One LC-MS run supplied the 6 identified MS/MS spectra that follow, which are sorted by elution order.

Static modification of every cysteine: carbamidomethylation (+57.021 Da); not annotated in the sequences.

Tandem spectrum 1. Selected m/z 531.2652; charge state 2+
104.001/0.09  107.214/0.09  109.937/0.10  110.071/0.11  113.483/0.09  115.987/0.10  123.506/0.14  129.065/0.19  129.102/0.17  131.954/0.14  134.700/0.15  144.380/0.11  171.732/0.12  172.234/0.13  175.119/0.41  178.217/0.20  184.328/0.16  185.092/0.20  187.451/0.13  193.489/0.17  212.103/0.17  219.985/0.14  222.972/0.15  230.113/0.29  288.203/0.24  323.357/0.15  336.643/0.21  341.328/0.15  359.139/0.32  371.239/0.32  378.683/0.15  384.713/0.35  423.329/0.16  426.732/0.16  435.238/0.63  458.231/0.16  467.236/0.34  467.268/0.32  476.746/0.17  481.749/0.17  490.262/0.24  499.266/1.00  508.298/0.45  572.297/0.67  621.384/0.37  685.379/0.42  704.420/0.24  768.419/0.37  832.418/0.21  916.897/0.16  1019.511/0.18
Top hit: GATM[Oxidation]LHM[Oxidation]IR (0.99)
Mods: oxidation on M4 and oxidation on M7
Protein match: Peptidase family M1, membrane alanine aminopeptidase (Fjoh_2867, A5FFZ0)
Residues: 417-425
Observed mass: 1060.516 Da
Annotation:
imm(H)	110.07
b2	129.07
y1	175.12
b3-H2O	212.10
b3	230.11
y2	288.20
b4-H2O	359.14
y3-CH4SO	371.24
y3	435.24
y7-H2O++	458.23
y7++	467.24
precursor-CH4SO++	499.27
y4-CH4SO	508.30
y4	572.30
y5-CH4SO	621.38
y5	685.38
y6-CH4SO	768.42
y6	832.42

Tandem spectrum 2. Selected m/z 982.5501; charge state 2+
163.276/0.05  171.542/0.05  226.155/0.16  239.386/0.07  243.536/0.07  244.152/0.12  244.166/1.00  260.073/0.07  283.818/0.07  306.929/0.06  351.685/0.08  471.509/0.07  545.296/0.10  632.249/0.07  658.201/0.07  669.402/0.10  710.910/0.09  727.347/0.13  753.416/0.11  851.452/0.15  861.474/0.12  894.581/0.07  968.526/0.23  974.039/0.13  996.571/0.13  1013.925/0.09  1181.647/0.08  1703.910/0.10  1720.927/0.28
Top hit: KKGNQLNGQPILQVSDPK (0.90)
Mods: none
Protein match: YD repeat protein (Fjoh_0606, A5FMC0)
Residues: 31-48
Observed mass: 1963.086 Da
Annotation:
y2-H2O	226.16
y2	244.17
y5	545.30
b6	669.40
b9	968.53
precursor-NH3++	974.04
y9	996.57
y11	1181.65
b16-NH3	1703.91
b16	1720.93

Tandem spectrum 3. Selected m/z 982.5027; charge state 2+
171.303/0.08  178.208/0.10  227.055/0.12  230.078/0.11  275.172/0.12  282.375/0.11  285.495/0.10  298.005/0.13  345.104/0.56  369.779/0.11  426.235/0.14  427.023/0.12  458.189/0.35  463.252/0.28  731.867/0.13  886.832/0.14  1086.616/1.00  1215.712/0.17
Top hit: DNDLEYKPSQIVVSTGAK (0.90)
Mods: none
Protein match: Aminotransferase (Fjoh_1747, A5FJ40)
Residues: 85-102
Observed mass: 1962.991 Da
Annotation:
b2	230.08
y3	275.17
b3	345.10
int(PSQI)	426.24
b4	458.19
y5	463.25
y11	1086.62

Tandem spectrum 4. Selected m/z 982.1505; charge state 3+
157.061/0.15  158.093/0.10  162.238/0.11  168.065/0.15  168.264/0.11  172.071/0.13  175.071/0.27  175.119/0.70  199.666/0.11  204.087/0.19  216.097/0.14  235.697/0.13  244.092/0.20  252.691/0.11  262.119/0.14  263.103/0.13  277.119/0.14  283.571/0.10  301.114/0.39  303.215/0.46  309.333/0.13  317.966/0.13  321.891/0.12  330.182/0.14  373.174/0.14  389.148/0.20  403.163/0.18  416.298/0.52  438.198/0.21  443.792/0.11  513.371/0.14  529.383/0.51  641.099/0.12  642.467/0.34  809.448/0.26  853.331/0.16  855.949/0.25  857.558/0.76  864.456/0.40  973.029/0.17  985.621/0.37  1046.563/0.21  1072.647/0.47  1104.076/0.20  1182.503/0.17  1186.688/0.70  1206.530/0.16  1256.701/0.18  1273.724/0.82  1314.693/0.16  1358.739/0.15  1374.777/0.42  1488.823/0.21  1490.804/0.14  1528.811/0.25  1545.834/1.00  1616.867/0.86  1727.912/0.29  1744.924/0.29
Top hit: SSSGFNGTDFSIQAGNTSNSQSQLLIKR (0.99)
Mods: none
Protein match: Uncharacterized protein (Fjoh_2051, A5FI91)
Residues: 198-225
Observed mass: 2943.430 Da
Annotation:
b2-H2O	157.06
y1-NH3	158.09
int(NG)	172.07
b2	175.07
y1	175.12
int(NT)	216.10
b3-H2O	244.09
int(FN)	262.12
int(DF)	263.10
b4-H2O	301.11
y2	303.22
y3	416.30
y4	529.38
y5	642.47
b9	853.33
y7	857.56
y16-NH3++	864.46
y18++	973.03
y8	985.62
y19++	1046.56
y9	1072.65
y20++	1104.08
b12-H2O	1182.50
y10	1186.69
y11-NH3	1256.70
y11	1273.72
y12	1374.78
y13	1488.82
y14-NH3	1528.81
y14	1545.83
y15	1616.87
y16-NH3	1727.91
y16	1744.92

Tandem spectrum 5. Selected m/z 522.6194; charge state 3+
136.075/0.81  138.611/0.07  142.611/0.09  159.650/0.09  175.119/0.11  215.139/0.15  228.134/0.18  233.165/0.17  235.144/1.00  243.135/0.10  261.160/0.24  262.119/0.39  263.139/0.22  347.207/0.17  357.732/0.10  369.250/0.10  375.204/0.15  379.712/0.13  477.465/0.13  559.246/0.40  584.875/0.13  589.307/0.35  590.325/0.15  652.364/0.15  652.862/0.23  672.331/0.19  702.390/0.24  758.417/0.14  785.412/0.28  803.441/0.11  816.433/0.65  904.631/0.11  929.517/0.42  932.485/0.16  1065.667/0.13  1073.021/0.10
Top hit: YVFGGLINLGDNKR (0.90)
Mods: none
Protein match: Hypothetical lipoprotein (Fjoh_0823, A5FLQ8)
Residues: 432-445
Observed mass: 1564.836 Da
Annotation:
imm(Y)	136.08
y1	175.12
int(IN)	228.13
a2	235.14
int(FGG)	262.12
b2	263.14
int(FGGL)	375.20
y5	589.31
y12++	652.36
y12++ iso1	652.86
y6	702.39
y7	816.43
y8	929.52

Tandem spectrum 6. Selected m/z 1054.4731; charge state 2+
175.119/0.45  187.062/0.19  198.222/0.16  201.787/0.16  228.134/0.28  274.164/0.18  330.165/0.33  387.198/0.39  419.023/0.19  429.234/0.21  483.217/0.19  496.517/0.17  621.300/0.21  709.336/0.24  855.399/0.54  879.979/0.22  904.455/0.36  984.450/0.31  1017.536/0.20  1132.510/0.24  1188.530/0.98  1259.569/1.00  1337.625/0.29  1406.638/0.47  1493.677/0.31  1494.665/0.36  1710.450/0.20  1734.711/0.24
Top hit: LGGESGNSFAGFEFSFSPDR (0.99)
Mods: none
Protein match: Two component regulator three Y domain protein (Fjoh_0602, A5FMD2)
Residues: 2357-2376
Observed mass: 2106.932 Da
Annotation:
y1	175.12
b3	228.13
y3	387.20
b6-H2O	483.22
y5	621.30
y7	855.40
y8	984.45
y10	1188.53
y11	1259.57
y12	1406.64
y13	1493.68

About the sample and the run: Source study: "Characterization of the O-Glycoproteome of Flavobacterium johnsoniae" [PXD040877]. The sample was prepared from Flavobacterium johnsoniae UW101. The study characterises the O-glycoproteome of the gliding Bacteroidota bacterium Flavobacterium johnsoniae, identifying glycosylation sites and the major glycan structure. Cells were fractionated into membrane (cell envelope), soluble and culture fluid fractions. Each fraction was separated by SDS-PAGE into 12 bands and analysed. Sample conditions: strain: UW101; extract: SDS-PAGE gel bands, trypsin digest. The protein sample was treated with trypsin for digestion. Acquired on Orbitrap Fusion Lumos.